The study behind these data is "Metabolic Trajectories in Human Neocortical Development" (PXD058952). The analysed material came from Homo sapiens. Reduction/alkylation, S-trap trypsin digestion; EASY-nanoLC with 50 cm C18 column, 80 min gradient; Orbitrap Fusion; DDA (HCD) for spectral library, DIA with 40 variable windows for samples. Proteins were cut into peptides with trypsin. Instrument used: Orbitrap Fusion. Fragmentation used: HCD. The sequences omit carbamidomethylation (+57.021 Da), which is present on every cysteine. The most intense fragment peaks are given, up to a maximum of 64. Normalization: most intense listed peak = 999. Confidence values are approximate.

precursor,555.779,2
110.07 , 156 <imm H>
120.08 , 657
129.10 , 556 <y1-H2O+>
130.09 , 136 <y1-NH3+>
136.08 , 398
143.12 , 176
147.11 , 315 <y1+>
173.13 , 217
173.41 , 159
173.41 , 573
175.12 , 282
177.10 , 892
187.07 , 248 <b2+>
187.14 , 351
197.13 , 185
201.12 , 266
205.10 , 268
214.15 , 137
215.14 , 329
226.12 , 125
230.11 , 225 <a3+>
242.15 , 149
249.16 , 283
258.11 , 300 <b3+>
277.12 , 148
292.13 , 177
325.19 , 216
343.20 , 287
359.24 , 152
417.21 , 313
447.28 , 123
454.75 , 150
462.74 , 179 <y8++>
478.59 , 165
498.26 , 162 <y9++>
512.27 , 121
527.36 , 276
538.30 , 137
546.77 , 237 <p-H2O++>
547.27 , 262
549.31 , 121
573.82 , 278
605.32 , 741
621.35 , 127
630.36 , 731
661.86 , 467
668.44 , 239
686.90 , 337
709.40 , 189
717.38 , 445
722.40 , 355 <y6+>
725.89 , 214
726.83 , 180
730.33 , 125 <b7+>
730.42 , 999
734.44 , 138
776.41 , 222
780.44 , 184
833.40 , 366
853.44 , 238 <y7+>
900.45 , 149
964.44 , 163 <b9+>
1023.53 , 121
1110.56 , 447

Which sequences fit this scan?
DAAMNARPHK
Confidence: near certain, 99%

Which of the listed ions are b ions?
b2, b3, b7 and b9.

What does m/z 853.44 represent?
m/z: 853.44 | Ion: y7+ | Description: the last 7 residues (MNARPHK), charge 1+

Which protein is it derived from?
Heterogeneous nuclear ribonucleoprotein A1 (HNRNPA1, P09651), residues 69 to 78 (not unique: other genes encoding it, 1).